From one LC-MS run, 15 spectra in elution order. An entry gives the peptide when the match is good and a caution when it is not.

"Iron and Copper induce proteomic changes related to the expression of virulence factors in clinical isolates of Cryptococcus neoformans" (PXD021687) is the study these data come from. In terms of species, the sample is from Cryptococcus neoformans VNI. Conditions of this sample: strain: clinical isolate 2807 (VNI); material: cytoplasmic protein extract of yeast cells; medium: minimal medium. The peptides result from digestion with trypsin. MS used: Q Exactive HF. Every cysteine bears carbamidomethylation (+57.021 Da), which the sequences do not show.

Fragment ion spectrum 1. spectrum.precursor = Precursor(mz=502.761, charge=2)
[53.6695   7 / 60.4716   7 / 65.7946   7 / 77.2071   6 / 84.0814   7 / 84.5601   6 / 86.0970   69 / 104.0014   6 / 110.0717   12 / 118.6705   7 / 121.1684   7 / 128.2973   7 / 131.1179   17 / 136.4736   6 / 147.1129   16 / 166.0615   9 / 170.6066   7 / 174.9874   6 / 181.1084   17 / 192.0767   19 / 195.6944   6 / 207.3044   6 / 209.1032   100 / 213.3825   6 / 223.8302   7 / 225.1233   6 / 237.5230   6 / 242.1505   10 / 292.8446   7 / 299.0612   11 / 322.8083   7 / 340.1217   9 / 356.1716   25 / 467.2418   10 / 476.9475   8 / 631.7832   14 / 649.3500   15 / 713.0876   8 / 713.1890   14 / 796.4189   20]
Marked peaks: 147.1129 is y1 +K, 649.3500 is y7, 796.4189 is y8 +F, 467.2418 is y9++ +H, 209.1032 is b2 +AH, 356.1716 is b3 +F, 181.1084 is a2, 84.0814 is imm K-NH3, 86.0970 is imm L/I, 110.0717 is imm H
Best hit: AHFSASSGLK [very likely]
Mods: none; Taxon: Cryptococcus neoformans

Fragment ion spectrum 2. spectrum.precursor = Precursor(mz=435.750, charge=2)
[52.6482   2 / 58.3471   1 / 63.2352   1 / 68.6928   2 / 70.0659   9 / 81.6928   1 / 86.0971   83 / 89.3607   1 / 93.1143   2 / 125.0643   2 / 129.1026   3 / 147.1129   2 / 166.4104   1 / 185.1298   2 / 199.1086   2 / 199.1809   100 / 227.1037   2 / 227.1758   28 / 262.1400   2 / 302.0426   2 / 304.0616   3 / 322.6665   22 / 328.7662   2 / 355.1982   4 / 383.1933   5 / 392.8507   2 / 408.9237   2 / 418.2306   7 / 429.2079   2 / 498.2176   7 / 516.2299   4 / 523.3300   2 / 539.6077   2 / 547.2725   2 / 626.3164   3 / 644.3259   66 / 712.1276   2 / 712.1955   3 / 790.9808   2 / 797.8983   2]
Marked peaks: 147.1129 is y1 +K, 262.1400 is y2 +D, 418.2306 is y4 +GV, 547.2725 is y5 +E, 644.3259 is y6 +P, 322.6665 is y6++, 227.1758 is b2 +II, 129.1026 is y1-H2O, 626.3164 is y6-H2O, 199.1809 is a2, 199.1086 is PE-CO internal, 227.1037 is PE internal, 383.1933 is PEGV internal, 498.2176 is PEGVD internal, 70.0659 is imm P, 86.0971 is imm L/I
Best hit: IIPEGVDK [near certain]
Mods: none; Taxon: Cryptococcus neoformans

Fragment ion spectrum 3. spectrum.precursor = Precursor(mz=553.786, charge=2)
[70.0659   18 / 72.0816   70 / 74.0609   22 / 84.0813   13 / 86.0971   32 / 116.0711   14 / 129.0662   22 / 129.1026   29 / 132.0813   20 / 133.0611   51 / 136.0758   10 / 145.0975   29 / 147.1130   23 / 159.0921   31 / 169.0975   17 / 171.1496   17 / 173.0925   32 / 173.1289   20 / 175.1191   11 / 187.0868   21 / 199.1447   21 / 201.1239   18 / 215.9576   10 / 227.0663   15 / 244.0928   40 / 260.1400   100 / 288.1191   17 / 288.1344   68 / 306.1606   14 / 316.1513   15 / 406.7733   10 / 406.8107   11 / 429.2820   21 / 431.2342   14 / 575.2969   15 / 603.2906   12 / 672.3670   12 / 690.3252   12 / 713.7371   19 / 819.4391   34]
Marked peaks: 147.1130 is y1 +K, 429.2820 is y4 +PGK, 672.3670 is y6 +DQ, 819.4391 is y7 +F, 288.1344 is b2 +TW, 129.1026 is y1-H2O, 74.0609 is a1, 260.1400 is a2, 70.0659 is imm P, 84.0813 is imm K-NH3, 159.0921 is imm W
Best hit: TWFDQPGKK [near certain]
Mods: none; Taxon: Cryptococcus neoformans

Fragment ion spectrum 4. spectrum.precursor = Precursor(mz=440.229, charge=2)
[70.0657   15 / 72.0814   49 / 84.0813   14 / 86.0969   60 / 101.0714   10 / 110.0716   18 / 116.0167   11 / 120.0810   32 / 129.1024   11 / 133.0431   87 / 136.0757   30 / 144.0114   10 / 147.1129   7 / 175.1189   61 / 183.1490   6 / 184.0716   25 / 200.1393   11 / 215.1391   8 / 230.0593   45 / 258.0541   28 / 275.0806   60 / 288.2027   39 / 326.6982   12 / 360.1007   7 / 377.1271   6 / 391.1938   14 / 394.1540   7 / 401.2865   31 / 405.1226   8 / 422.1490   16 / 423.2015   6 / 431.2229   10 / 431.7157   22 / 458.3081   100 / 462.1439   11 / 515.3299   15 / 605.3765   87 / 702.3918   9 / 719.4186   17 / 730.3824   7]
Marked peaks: 175.1189 is y1 +R, 288.2027 is y2 +I, 401.2865 is y3 +L, 458.3081 is y4 +G, 605.3765 is y5 +F, 719.4186 is y6 +N, 275.0806 is b2 +CN, 422.1490 is b3 +F, 702.3918 is y6-NH3, 258.0541 is b2-NH3, 405.1226 is b3-NH3, 462.1439 is b4-NH3, 133.0431 is a1, 394.1540 is a3, 431.2229 is p-H2O++, 431.7157 is p-NH3++, 86.0969 is imm L/I, 120.0810 is imm F
Best hit: CNFGLIR [near certain]
Mods: only the fixed ones; Taxon: Cryptococcus neoformans

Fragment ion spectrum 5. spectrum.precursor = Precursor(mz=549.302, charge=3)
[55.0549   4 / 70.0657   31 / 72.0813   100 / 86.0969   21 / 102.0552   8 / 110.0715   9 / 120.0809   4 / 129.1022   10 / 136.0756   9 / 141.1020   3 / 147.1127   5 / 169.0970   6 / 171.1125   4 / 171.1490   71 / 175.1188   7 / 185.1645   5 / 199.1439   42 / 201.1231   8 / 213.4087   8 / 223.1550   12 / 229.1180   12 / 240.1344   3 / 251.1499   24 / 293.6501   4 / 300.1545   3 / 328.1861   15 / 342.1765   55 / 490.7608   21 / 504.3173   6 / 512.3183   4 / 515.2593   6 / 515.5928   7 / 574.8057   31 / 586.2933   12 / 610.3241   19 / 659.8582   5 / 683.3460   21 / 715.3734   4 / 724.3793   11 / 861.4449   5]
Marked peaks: 147.1127 is y1 +K, 574.8057 is y10++, 724.3793 is y13++ +GEI, 199.1439 is b2 +VV, 129.1022 is y1-H2O, 715.3734 is y13-H2O++, 171.1490 is a2, 171.1125 is IG internal, 300.1545 is GEI internal, 72.0813 is imm V, 86.0969 is imm L/I, 102.0552 is imm E, 120.0809 is imm F
Best hit: VVGEIGRRLGEEFGK [toss-up]
Apparently also in the isolation window: RLELYEGVPPAQDR, charge 3, m/z 548.29; its peaks: 175.1188 is y1, 512.3183 is b4, 586.2933 is y5, 683.3460 is y6, 861.4449 is b7

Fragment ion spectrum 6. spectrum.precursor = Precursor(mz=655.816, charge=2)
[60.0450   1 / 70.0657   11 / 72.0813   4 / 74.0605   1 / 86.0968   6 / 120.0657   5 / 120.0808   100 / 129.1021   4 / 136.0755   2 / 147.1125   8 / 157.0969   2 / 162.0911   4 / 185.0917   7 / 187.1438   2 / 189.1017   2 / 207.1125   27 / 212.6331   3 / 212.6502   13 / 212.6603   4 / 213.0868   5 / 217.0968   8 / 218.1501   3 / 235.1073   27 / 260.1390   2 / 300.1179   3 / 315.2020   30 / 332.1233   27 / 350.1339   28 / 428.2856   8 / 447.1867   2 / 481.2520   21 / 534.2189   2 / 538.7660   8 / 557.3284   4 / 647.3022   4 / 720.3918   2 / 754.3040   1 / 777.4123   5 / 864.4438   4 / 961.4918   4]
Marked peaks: 147.1125 is y1 +K, 218.1501 is y2 +A, 315.2020 is y3 +P, 428.2856 is y4 +L, 557.3284 is y5 +E, 720.3918 is y6 +Y, 777.4123 is y7 +G, 864.4438 is y8 +S, 961.4918 is y9 +P, 481.2520 is y9++, 538.7660 is y10++ +D, 235.1073 is b2 +FS, 350.1339 is b3 +D, 447.1867 is b4 +P, 534.2189 is b5 +S, 754.3040 is b7 +GY, 129.1021 is y1-H2O, 217.0968 is b2-H2O, 332.1233 is b3-H2O, 207.1125 is a2, 647.3022 is p-NH3++, 157.0969 is PS-CO internal, 185.0917 is PS internal, 213.0868 is DP internal, 300.1179 is SDP internal, 60.0450 is imm S, 70.0657 is imm P, 86.0968 is imm L/I, 120.0808 is imm F, 136.0755 is imm Y
Best hit: FSDPSGYELPAK [near certain]
Mods: none; Taxon: Cryptococcus neoformans

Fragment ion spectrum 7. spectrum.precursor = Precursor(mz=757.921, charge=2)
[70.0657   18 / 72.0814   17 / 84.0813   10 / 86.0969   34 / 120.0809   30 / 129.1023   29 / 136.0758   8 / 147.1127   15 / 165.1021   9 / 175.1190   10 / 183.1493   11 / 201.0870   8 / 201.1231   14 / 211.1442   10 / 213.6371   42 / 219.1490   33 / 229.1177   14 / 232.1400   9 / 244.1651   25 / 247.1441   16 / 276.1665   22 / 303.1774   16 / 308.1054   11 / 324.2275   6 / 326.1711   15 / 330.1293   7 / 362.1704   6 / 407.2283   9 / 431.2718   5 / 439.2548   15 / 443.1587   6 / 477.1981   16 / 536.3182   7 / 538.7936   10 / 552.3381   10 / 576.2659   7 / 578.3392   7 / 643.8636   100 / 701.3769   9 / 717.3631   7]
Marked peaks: 175.1190 is y1 +R, 232.1400 is y2 +G, 303.1774 is y3 +A, 431.2718 is y4 +K, 578.3392 is y5 +F, 538.7936 is y9++, 643.8636 is y11++ +PL, 701.3769 is y12++ +D, 229.1177 is b2 +ID, 326.1711 is b3 +P, 439.2548 is b4 +L, 552.3381 is b5 +L, 201.1231 is a2, 183.1493 is PL-CO internal, 211.1442 is PL internal, 324.2275 is PLL internal, 70.0657 is imm P, 84.0813 is imm K-NH3, 86.0969 is imm L/I, 120.0809 is imm F
Best hit: IDPLLEQQFKAGR [near certain]
Mods: none; Taxon: Cryptococcus neoformans

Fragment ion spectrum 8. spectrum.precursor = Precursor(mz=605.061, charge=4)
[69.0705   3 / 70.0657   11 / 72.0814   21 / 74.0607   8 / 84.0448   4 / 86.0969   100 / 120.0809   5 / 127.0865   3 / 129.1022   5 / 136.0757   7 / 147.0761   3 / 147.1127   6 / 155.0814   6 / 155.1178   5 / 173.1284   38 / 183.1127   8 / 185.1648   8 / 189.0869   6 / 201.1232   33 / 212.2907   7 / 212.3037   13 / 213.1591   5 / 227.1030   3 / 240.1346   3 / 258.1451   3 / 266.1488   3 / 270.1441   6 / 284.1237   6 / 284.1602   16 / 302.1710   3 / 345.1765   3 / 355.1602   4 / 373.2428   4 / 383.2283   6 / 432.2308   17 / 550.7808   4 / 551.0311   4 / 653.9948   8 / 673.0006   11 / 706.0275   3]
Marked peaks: 147.1127 is y1 +K, 74.0607 is y1++, 432.2308 is y7++, 653.9948 is y18+++, 673.0006 is y19+++ +G, 706.0275 is y20+++ +V, 201.1232 is b2 +IS, 302.1710 is b3 +T, 129.1022 is y1-H2O, 183.1127 is b2-H2O, 284.1602 is b3-H2O, 383.2283 is b4-H2O, 173.1284 is a2, 127.0865 is GP-CO internal, 155.0814 is GP internal, 189.0869 is ST internal, 227.1030 is PE internal, 240.1346 is TVG-H2O internal, 258.1451 is TVG internal, 284.1237 is GPE internal, 345.1765 is STVG internal, 355.1602 is GPEA internal, 70.0657 is imm P, 72.0814 is imm V, 84.0448 is imm E-H2O, 86.0969 is imm L/I
Best hit: ISTVGPEAGAAETVRDVRGWSMK [very likely]
Mods: none; Taxon: Cryptococcus neoformans

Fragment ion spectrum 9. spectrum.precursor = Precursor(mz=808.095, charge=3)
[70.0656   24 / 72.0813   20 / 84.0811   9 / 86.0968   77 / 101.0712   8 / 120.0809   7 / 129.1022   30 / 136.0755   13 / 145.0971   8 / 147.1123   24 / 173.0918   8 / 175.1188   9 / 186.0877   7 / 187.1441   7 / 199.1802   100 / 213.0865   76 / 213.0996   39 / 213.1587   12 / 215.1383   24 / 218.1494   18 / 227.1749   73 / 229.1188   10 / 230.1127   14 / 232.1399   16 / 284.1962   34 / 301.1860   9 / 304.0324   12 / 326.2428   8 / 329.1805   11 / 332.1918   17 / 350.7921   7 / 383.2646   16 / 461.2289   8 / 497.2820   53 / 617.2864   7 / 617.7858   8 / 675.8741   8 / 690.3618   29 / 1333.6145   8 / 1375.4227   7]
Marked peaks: 147.1123 is y1 +K, 218.1494 is y2 +A, 332.1918 is y3 +N, 461.2289 is y4 +E, 690.3618 is y12++, 227.1749 is b2 +LI, 326.2428 is b3 +V, 675.8741 is b12++, 129.1022 is y1-H2O, 199.1802 is a2, 145.0971 is TA-CO internal, 173.0918 is TA internal, 186.0877 is NA internal, 187.1441 is IT-CO internal, 213.1587 is IV internal, 215.1383 is IT internal, 229.1188 is VE internal, 70.0656 is imm P, 72.0813 is imm V, 84.0811 is imm K-NH3, 86.0968 is imm L/I, 101.0712 is imm Q, 136.0755 is imm Y
Best hit: LIVEQVSHHPPITAYYIENAK [very likely]
Mods: none; Taxon: Cryptococcus neoformans

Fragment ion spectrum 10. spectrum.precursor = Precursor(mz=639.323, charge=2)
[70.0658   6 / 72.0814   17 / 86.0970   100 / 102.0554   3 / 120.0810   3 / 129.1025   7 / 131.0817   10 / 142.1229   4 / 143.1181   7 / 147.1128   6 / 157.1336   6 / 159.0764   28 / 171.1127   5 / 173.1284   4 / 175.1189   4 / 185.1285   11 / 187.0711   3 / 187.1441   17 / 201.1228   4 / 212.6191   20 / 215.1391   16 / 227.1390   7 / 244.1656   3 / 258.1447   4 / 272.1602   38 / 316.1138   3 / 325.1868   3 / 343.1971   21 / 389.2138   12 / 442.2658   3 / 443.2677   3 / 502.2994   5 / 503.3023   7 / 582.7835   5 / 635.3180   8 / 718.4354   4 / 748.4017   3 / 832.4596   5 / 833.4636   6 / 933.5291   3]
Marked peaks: 175.1189 is y1 +R, 635.3180 is y5, 748.4017 is y6 +I, 582.7835 is y10++, 215.1391 is b2 +LT, 187.1441 is a2, 316.1138 is DAE internal, 86.0970 is imm L/I, 102.0554 is imm E
Best hit: LTDAEISEMIR [near certain]
Mods: none; Taxon: Cryptococcus neoformans

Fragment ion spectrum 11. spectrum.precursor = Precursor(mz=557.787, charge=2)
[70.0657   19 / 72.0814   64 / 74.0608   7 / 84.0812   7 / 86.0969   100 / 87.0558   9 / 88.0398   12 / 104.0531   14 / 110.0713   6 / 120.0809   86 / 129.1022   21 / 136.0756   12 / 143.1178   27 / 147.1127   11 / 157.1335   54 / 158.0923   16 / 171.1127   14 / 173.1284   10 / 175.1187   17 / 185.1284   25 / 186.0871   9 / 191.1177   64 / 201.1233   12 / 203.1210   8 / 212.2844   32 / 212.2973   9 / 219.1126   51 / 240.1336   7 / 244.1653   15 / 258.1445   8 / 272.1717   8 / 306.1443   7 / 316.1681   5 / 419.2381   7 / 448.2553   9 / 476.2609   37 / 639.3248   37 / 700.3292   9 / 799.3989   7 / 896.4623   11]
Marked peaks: 175.1187 is y1 +R, 419.2381 is y3 +PF, 476.2609 is y4 +G, 896.4623 is y8, 219.1126 is b2 +FA, 306.1443 is b3 +S, 158.0923 is y1-NH3, 191.1177 is a2, 143.1178 is GL-CO internal, 171.1127 is GL internal, 240.1336 is SGL-H2O internal, 258.1445 is SGL internal, 70.0657 is imm P, 86.0969 is imm L/I, 120.0809 is imm F, 136.0756 is imm Y
Best hit: FASGLYGPFR [near certain]
Mods: none; Taxon: Cryptococcus neoformans

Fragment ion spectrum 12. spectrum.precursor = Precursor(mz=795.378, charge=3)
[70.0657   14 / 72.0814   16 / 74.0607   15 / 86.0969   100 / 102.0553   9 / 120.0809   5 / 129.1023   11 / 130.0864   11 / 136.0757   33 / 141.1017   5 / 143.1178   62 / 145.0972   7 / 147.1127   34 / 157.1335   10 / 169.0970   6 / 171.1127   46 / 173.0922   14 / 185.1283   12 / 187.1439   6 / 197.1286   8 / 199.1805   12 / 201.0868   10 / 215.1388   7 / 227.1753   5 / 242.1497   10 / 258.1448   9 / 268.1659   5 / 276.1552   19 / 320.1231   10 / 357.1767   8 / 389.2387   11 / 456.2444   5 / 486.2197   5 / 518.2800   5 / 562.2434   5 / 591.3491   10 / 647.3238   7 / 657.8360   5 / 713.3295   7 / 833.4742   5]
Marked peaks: 147.1127 is y1 +K, 74.0607 is y1++, 276.1552 is y2 +E, 389.2387 is y3 +I, 518.2800 is y4 +E, 647.3238 is y5 +E, 562.2434 is y9++, 171.1127 is b2 +GL, 242.1497 is b3 +A, 357.1767 is b4 +D, 456.2444 is b5 +V, 129.1023 is y1-H2O, 130.0864 is y1-NH3, 258.1448 is y2-H2O, 657.8360 is b13-H2O++, 143.1178 is a2, 145.0972 is TA-CO internal, 157.1335 is LA-CO internal, 173.0922 is TA internal, 185.1283 is LA internal, 187.1439 is LT-CO internal, 197.1286 is LT-H2O internal, 201.0868 is AE internal, 215.1388 is LT internal, 70.0657 is imm P, 72.0814 is imm V, 86.0969 is imm L/I, 102.0553 is imm E
Best hit: GLADVEHLPDLTAEEM(ox)EEIEK [near certain]
Mods: oxidation on M16; Taxon: Cryptococcus neoformans

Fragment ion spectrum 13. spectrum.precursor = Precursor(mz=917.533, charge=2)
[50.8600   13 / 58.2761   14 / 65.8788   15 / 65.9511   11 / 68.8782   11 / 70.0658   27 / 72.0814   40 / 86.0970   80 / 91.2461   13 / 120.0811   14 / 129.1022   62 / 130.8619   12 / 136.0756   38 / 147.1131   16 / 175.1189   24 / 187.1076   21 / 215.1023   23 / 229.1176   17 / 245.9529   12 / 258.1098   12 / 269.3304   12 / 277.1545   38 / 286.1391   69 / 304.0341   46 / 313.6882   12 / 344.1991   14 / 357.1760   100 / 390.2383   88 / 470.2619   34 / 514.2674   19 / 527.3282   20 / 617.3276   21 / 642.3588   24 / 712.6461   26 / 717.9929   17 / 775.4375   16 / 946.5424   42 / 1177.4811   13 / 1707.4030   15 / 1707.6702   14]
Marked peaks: 175.1189 is y1 +R, 527.3282 is y5, 946.5424 is y10, 277.1545 is b2 +YL, 390.2383 is b3 +L, 775.4375 is b7, 70.0658 is imm P, 86.0970 is imm L/I, 136.0756 is imm Y
Best hit: YLLLSANLPGPPAPAALR [very likely]
Mods: none; Taxon: Cryptococcus neoformans

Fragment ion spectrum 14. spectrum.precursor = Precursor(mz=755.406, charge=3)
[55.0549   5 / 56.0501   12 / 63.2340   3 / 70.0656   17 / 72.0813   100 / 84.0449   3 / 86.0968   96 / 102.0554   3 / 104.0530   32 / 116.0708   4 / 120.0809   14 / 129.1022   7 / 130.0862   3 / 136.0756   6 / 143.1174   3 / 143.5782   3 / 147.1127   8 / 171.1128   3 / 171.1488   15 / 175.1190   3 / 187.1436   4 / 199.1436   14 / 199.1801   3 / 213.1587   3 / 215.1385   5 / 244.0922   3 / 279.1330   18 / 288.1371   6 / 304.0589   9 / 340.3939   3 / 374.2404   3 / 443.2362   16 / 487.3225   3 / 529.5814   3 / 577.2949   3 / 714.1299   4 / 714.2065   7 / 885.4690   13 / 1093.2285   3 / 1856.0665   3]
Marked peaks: 147.1127 is y1 +K, 374.2404 is y3 +QV, 487.3225 is y4 +I, 885.4690 is y8, 443.2362 is y8++, 199.1436 is b2 +VV, 577.2949 is b5 +SYQ, 129.1022 is y1-H2O, 130.0862 is y1-NH3, 171.1488 is a2, 213.1587 is VL internal, 288.1371 is VGM internal, 70.0656 is imm P, 72.0813 is imm V, 84.0449 is imm E-H2O, 86.0968 is imm L/I, 102.0554 is imm E, 104.0530 is imm M, 120.0809 is imm F, 136.0756 is imm Y
Best hit: VVSYQVGFVGMVLPGDEIQVK [very likely]
Mods: none; Taxon: Cryptococcus neoformans

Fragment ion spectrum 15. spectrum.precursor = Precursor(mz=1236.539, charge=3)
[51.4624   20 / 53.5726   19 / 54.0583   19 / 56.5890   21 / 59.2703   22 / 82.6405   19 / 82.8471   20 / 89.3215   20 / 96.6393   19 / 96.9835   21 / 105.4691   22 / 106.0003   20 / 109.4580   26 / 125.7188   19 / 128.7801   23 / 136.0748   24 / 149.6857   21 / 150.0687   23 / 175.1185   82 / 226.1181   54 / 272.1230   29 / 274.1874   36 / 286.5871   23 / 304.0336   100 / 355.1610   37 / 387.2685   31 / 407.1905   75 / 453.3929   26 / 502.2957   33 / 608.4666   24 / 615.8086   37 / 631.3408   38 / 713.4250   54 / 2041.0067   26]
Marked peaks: 175.1185 is y1 +R, 274.1874 is y2 +V, 387.2685 is y3 +I, 502.2957 is y4 +D, 631.3408 is y5 +E, 615.8086 is y10++, 272.1230 is b3 +VDG, 355.1610 is PQE internal, 136.0748 is imm Y
Best hit: VDGYPCVFYGDLYGCGGENPQEPM(ox)NQLEDIVR [toss-up]